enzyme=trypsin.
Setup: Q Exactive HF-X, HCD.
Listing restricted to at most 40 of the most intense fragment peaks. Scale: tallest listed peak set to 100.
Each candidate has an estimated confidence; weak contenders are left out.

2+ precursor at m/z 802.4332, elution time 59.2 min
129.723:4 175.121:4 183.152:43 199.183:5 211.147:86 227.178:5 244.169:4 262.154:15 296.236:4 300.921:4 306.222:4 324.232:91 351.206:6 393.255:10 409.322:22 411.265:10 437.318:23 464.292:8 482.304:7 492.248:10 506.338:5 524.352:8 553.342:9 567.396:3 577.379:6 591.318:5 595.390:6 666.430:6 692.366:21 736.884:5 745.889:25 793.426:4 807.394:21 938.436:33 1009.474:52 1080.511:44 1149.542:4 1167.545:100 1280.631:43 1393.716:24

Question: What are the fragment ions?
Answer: {"y1 +R": 175.12, "y2 +S": 262.15, "y4 +TE": 492.25, "y5 +V": 591.32, "y6 +T": 692.37, "y7 +D": 807.39, "y8 +M": 938.44, "y9 +A": 1009.47, "y10 +A": 1080.51, "y11 +S": 1167.55, "y12 +L": 1280.63, "y13 +L": 1393.72, "y14++ +P": 745.89, "b2 +LP": 211.15, "b3 +L": 324.23, "b4 +L": 437.32, "b5 +S": 524.35, "b6 +A": 595.39, "b7 +A": 666.43, "y11-H2O": 1149.54, "y14-H2O++": 736.88, "b3-H2O": 306.22, "b5-H2O": 506.34, "b6-H2O": 577.38, "a2": 183.15, "a3": 296.24, "a4": 409.32, "a6": 567.40, "precursor-H2O++": 793.43, "internal LL-CO": 199.18, "internal LL": 227.18, "internal PLLS": 411.27, "internal PLLSA": 482.30, "internal PLLSAA": 553.34}

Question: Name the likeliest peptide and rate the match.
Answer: LPLLSAAMDTVTESR
Match probability: 0.99

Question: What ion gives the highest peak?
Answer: m/z 1167.545 is y11: the last 11 residues (SAAMDTVTESR), charge 1+.

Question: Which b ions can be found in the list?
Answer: b2, b3, b4, b5, b6 and b7.